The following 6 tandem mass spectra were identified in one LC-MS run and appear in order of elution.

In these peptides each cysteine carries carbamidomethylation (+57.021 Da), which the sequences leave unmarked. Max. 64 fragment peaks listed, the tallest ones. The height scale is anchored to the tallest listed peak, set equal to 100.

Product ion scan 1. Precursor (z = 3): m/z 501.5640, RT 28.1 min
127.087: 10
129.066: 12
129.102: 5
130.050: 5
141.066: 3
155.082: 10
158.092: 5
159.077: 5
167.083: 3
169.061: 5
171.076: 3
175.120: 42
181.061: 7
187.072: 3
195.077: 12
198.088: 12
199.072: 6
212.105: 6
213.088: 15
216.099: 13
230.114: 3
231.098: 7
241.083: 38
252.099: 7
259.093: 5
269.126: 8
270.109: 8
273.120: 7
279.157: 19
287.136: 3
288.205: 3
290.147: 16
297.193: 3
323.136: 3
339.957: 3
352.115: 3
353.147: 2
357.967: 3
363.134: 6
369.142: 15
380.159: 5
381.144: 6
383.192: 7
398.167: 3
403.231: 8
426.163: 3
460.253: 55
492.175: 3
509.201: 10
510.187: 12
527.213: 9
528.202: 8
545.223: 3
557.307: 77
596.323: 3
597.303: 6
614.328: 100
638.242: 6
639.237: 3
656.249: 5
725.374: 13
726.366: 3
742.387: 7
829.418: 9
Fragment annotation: y1 175.120; y2 290.147; y3 403.231; y4 460.253; y5 557.307; y5++ 279.157; y6 614.328; y7 742.387; y8 829.418; b2 259.093; b5 545.223; y1-NH3 158.092; y2-NH3 273.120; y6-H2O 596.323; y6-NH3 597.303; b2-H2O 241.083; b3-H2O 369.142; b4-H2O 426.163; b5-H2O 527.213; b6-H2O 656.249; a2 231.098; GP-CO internal 127.087; GT-H2O internal 141.066; GP internal 155.082; GT internal 159.077; SQ-H2O internal 198.088; GPG internal 212.105; SQ internal 216.099; QGT-H2O internal 269.126; QGT internal 287.136; PGLD internal 383.192
Candidate sequences:
* EEQGTQ(deam)SQGPGLDR, 98%
Modifications: deamidation on Q6 | Bonds covered: 10 of 13 | From protein: Potassium voltage-gated channel subfamily A member 5 (KCNA5, P22460) | Species: Homo sapiens

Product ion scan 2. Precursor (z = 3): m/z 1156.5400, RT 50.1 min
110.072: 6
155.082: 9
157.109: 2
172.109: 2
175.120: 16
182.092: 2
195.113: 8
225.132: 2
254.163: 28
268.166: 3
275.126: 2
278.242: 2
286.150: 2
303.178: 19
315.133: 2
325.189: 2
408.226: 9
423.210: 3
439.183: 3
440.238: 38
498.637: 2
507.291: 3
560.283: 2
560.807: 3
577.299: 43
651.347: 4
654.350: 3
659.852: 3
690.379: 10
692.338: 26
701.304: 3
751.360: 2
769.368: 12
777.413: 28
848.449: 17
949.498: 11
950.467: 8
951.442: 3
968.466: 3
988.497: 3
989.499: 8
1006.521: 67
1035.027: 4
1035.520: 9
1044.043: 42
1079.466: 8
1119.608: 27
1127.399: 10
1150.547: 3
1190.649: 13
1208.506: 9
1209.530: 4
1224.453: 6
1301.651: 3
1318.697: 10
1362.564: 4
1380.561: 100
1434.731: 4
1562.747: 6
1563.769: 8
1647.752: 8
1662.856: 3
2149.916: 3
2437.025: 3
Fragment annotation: y1 175.120; y2 303.178; y3 440.238; y5 690.379; y6 777.413; y7 848.449; y8 949.498; y9 1006.521; y10 1119.608; y11 1190.649; y12 1318.697; y12++ 659.852; y14 1562.747; y20++ 1044.043; b2 254.163; b6 692.338; b9 1079.466; b10 1208.506; b12 1380.561; y1-H2O 157.109; y2-NH3 286.150; y3-NH3 423.210; y9-H2O 988.497; y9-NH3 989.499; y12-NH3++ 651.347; y20-H2O++ 1035.027; y20-NH3++ 1035.520; b5-NH3 560.283; b12-H2O 1362.564; precursor-NH3+++ 1150.547; PG internal 155.082; PP internal 195.113; PGL internal 268.166; HH internal 275.126; DQA internal 315.133; PGLG internal 325.189; PPED internal 439.183; imm(H) 110.072
Candidate sequences:
* RPPPEDEEEEGDPGLGTVEDQALGTASLHHQR at M+1, 90%
Modifications: none | Bonds covered: 17 of 31 | From protein: Potassium voltage-gated channel subfamily A member 5 (KCNA5, P22460) | Species: Homo sapiens

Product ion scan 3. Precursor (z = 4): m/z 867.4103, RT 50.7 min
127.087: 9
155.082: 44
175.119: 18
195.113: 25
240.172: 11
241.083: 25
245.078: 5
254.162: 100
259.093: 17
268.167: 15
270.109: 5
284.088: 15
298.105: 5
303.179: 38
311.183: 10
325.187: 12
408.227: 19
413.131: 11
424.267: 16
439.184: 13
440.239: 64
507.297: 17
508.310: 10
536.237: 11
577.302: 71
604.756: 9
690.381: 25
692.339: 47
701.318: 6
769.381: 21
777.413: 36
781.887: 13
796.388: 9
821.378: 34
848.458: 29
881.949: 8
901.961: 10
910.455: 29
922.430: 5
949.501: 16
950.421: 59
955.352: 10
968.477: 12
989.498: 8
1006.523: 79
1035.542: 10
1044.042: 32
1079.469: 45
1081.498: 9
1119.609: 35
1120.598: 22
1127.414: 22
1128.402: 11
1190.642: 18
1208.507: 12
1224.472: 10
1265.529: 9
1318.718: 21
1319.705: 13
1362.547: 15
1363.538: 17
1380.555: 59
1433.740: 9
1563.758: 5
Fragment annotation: y1 175.119; y2 303.179; y3 440.239; y5 690.381; y6 777.413; y7 848.458; y8 949.501; y9 1006.523; y10 1119.609; y11 1190.642; y12 1318.718; y13 1433.740; y14++ 781.887; y16++ 881.949; y17++ 910.455; y20++ 1044.042; b2 254.162; b5 577.302; b6 692.339; b7 821.378; b8 950.421; b9 1079.469; b10 1208.507; b10++ 604.756; b11 1265.529; b12 1380.555; y9-NH3 989.498; y20-NH3++ 1035.542; b12-H2O 1362.547; b12-NH3 1363.538; a8 922.430; PG-CO internal 127.087; PG internal 155.082; PP internal 195.113; EE-H2O internal 241.083; ED internal 245.078; EE internal 259.093; PGL internal 268.167; GDP internal 270.109; PGLG internal 325.187; PPED internal 439.184; PPPED internal 536.237
Candidate sequences:
* RPPPEDEEEEGDPGLGTVEDQALGTASLHHQR, 99%
Modifications: none | Bonds covered: 24 of 31 | From protein: Potassium voltage-gated channel subfamily A member 5 (KCNA5, P22460) | Species: Homo sapiens

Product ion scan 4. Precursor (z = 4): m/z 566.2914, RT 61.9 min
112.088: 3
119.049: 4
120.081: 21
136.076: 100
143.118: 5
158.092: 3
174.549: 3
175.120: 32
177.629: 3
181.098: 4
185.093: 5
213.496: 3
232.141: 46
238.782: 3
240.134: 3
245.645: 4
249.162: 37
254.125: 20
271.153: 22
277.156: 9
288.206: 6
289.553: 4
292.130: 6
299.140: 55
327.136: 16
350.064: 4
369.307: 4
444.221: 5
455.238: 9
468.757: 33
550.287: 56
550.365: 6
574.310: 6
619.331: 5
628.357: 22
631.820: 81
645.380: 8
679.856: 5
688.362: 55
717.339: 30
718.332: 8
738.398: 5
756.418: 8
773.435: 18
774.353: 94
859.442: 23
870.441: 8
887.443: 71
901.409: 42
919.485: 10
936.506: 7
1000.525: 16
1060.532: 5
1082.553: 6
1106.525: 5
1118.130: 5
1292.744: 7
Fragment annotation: y1 175.120; y2 288.206; y6 645.380; y7 773.435; y8 936.506; y8++ 468.757; y9++ 550.287; y10++ 631.820; y11++ 688.362; b2 271.153; b4 455.238; b6 717.339; b7 774.353; b8 887.443; b8++ 444.221; b9 1000.525; y1-NH3 158.092; y6-NH3 628.357; y7-NH3 756.418; y8-NH3 919.485; y9-NH3 1082.553; y11-NH3++ 679.856; b2-NH3 254.125; b16-NH3++ 901.409; a8 859.442; PS internal 185.093; LY-CO internal 249.162; LY internal 277.156; YQ internal 292.130; YY-CO internal 299.140; YY internal 327.136; imm(R-NH3) 112.088; imm(F) 120.081; imm(Y) 136.076
Candidate sequences:
* NRPSFDGILYYYQSGGRLR, 99%
Modifications: none | Bonds covered: 12 of 18 | From protein: Potassium voltage-gated channel subfamily A member 5 (KCNA5, P22460) | Species: Homo sapiens

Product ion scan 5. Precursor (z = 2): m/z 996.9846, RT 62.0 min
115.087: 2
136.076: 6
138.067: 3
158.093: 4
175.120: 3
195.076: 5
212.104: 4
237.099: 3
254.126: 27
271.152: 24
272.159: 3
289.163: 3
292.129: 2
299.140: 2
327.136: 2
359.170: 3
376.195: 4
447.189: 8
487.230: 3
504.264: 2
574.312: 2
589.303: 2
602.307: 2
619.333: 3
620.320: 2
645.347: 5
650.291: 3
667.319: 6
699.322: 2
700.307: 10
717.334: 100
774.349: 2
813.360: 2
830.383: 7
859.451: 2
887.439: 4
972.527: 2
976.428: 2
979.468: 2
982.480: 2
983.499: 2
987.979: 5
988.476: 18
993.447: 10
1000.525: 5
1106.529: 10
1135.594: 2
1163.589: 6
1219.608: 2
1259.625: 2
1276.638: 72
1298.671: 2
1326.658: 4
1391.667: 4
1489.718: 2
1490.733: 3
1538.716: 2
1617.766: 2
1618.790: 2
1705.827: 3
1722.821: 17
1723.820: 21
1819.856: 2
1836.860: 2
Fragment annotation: y1 175.120; y3 289.163; y4 376.195; y6 667.319; y7 830.383; y8 993.447; y9 1106.529; y10 1219.608; y11 1276.638; y12 1391.667; y15 1722.821; b2 271.152; b5 602.307; b6 717.334; b7 774.349; b8 887.439; b9 1000.525; b10 1163.589; b11 1326.658; b12 1489.718; b13 1617.766; y1-NH3 158.093; y4-NH3 359.170; y5-NH3 487.230; y6-NH3 650.291; y7-NH3 813.360; y8-NH3 976.428; b2-NH3 254.126; b6-H2O 699.322; b6-NH3 700.307; b9-NH3 983.499; a5 574.312; a8 859.451; a9 972.527; a10 1135.594; precursor-H2O++ 987.979; precursor-NH3++ 988.476; YQ internal 292.129; YY-CO internal 299.140; YY internal 327.136; PSFD internal 447.189; imm(Y) 136.076; b12 13C 1490.733; y15 13C 1723.820
Candidate sequences:
* NRPSFDGILYYYQSGGR, 99%
Modifications: none | Bonds covered: 12 of 16 | From protein: Potassium voltage-gated channel subfamily A member 5 (KCNA5, P22460) | Species: Homo sapiens

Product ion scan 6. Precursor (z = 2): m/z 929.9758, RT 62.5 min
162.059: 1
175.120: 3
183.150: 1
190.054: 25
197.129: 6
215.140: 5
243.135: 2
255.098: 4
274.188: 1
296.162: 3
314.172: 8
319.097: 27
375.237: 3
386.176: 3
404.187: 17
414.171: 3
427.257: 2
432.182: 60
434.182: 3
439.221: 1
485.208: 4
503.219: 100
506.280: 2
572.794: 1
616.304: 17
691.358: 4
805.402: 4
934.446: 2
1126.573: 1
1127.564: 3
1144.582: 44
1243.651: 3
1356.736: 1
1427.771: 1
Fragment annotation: y1 175.120; y2 274.188; y3 375.237; y4 506.280; y7 691.358; y8 805.402; y9 934.446; y11 1144.582; y11++ 572.794; y12 1243.651; y13 1356.736; y14 1427.771; b1 190.054; b2 319.097; b3 432.182; b4 503.219; b5 616.304; y11-H2O 1126.573; y11-NH3 1127.564; b2-CH4SO 255.098; b3-H2O 414.171; b4-CH4SO 439.221; b4-H2O 485.208; a1 162.059; a3 404.187; VP internal 197.129; EI-CO internal 215.140; EI internal 243.135; EIA-H2O internal 296.162; EIA internal 314.172; EIAL internal 427.257
Candidate sequences:
* (ac)-M(ox)EIALVPLENGGAMTVR, 99%
Modifications: acetylation on the N-terminus and oxidation on M1 | Bonds covered: 13 of 16 | From protein: Potassium voltage-gated channel subfamily A member 5 (KCNA5, P22460) | Species: Homo sapiens

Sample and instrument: In terms of species, the sample is from Homo sapiens. The digesting enzyme was trypsin. Method used for fragmentation: HCD.